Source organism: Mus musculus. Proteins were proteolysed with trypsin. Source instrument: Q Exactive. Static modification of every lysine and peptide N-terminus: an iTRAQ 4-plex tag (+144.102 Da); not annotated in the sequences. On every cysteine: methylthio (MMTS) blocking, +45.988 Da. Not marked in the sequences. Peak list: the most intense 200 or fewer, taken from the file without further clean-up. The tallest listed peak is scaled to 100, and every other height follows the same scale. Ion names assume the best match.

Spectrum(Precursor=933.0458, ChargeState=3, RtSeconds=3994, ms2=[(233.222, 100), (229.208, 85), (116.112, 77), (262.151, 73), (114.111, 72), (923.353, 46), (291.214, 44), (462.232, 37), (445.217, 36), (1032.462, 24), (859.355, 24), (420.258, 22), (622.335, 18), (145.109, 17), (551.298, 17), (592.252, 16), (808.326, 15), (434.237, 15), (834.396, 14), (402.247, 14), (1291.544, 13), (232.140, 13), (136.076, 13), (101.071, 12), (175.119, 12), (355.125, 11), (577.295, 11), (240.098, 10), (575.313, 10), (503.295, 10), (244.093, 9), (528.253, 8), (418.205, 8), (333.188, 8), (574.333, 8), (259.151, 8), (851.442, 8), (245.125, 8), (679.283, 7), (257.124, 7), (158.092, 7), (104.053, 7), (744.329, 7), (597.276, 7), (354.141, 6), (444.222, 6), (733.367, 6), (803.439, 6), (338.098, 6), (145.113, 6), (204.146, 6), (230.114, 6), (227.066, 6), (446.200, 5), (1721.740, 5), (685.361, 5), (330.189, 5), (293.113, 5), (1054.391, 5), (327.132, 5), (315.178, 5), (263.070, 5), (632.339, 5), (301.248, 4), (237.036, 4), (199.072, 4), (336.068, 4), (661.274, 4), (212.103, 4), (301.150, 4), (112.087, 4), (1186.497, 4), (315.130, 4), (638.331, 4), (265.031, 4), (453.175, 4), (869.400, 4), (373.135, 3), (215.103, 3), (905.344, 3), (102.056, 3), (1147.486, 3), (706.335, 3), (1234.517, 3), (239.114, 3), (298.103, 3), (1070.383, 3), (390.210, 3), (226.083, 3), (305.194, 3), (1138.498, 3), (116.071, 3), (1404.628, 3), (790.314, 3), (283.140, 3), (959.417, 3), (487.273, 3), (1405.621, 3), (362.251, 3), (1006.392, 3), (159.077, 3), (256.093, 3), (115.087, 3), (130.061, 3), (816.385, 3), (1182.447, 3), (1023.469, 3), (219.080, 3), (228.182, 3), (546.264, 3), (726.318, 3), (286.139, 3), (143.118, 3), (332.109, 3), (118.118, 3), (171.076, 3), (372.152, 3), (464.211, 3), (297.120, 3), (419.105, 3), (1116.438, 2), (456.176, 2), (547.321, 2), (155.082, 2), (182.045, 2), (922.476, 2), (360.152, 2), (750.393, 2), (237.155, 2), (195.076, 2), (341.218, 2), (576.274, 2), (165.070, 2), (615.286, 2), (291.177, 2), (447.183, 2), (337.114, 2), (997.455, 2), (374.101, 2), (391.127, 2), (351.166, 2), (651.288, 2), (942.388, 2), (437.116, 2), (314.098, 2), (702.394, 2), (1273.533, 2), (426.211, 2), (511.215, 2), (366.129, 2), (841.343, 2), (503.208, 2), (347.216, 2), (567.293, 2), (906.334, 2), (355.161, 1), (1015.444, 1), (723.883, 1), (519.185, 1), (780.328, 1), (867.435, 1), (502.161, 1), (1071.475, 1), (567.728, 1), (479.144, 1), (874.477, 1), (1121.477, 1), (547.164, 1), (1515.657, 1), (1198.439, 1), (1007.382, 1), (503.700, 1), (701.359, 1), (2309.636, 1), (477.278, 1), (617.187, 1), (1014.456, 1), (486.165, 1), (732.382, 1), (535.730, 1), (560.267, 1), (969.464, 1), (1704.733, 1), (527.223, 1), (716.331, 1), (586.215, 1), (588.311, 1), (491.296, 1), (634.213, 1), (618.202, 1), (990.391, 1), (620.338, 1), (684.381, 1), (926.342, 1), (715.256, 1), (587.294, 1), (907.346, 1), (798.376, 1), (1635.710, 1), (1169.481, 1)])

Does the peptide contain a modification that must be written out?
Yes. Mods: oxidation on M4 and oxidation on M8.

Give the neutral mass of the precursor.
(m/z − 1.00728) × 3 = 2796.116 Da.

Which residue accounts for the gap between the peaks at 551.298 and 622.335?
With a residue mass of 71.037, alanine (A) matches the gap of 71.037.

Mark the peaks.
291.214  y1
420.258  y2
551.298  y3
622.335  y4
750.393  y5
851.442  y6
922.476  y7
1071.475  y8
1186.497  y9
259.151  b1
330.189  b2
445.217  b3
592.252  b4
679.283  b5
808.326  b6
923.353  b7
1070.383  b8
1198.439  b9
402.247  y2-H2O
732.382  y5-H2O
733.367  y5-NH3
1169.481  y9-NH3
528.253  b4-CH4SO
615.286  b5-CH4SO
661.274  b5-H2O
744.329  b6-CH4SO
790.314  b6-H2O
859.355  b7-CH4SO
905.344  b7-H2O
906.334  b7-NH3
1006.392  b8-CH4SO
651.288  a5
780.328  a6
283.140  internal ATQ-H2O
286.139  internal DAV
301.150  internal ATQ
314.098  internal SED-H2O
315.130  internal QDA
332.109  internal SED
336.068  internal DCA
372.152  internal QQD
391.127  internal DM(+15.99)Q
437.116  internal DCAT
479.144  internal DM(+15.99)SE
519.185  internal DM(+15.99)QQ
101.071  imm Q
102.056  imm E
104.053  imm M
145.109  tag ion
114.111  reporter ion
116.112  reporter ion

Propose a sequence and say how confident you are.
NADM(+15.99)SEDM(+15.99)QQDAVDCATQAMEK (99%)
Apparently also in the isolation window: STELGSDYYELSDSR (2+, m/z 933.43): y1 175.119, y2 262.151, b2 333.188, b3 462.232, y4 464.211, b4 575.313, y5 577.295, b5 632.339, y6 706.335, b7 834.396, y7 869.400, b8 997.455, y8 1032.462, y9 1147.486, y10 1234.517, y11 1291.544, y12 1404.628